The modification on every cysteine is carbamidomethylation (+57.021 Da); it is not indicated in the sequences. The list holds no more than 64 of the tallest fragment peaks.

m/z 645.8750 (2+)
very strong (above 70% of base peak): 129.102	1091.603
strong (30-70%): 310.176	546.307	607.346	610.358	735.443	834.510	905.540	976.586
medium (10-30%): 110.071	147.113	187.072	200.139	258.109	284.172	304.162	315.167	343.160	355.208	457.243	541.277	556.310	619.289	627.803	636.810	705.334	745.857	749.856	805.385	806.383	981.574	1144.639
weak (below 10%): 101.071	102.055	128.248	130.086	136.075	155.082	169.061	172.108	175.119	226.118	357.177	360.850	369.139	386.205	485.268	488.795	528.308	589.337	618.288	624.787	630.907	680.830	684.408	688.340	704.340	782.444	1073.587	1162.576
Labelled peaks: 147.113 [y1]; 310.176 [y2]; 607.346 [y5]; 735.443 [y6]; 834.510 [y7]; 905.540 [y8]; 976.586 [y9]; 488.795 [y9(2+)]; 1091.603 [y10]; 546.307 [y10(2+)]; 610.358 [y11(2+)]; 200.139 [b2]; 315.167 [b3]; 386.205 [b4]; 457.243 [b5]; 556.310 [b6]; 684.408 [b7]; 981.574 [b10]; 1144.639 [b11]; 129.102 [y1-H2O]; 130.086 [y1-NH3]; 589.337 [y5-H2O]; 187.072 [int DA]; 258.109 [int DAA]; 357.177 [int DAAV]; 136.075 [Y immonium]
Shortlist: {"AKDAAVKPTVYK": "secure, 99%"}
Modifications: none | Monoisotopic mass: 1289.7343 Da | Mass error: +0.9 ppm | Intensity explained: 68% | Cleavages seen: 9 of 11 | Observed mass: 1289.735 Da

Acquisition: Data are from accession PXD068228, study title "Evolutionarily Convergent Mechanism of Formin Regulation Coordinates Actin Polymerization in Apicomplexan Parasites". The sample was obtained from Toxoplasma gondii ME49. Digested with trypsin. These spectra were measured on Orbitrap Eclipse.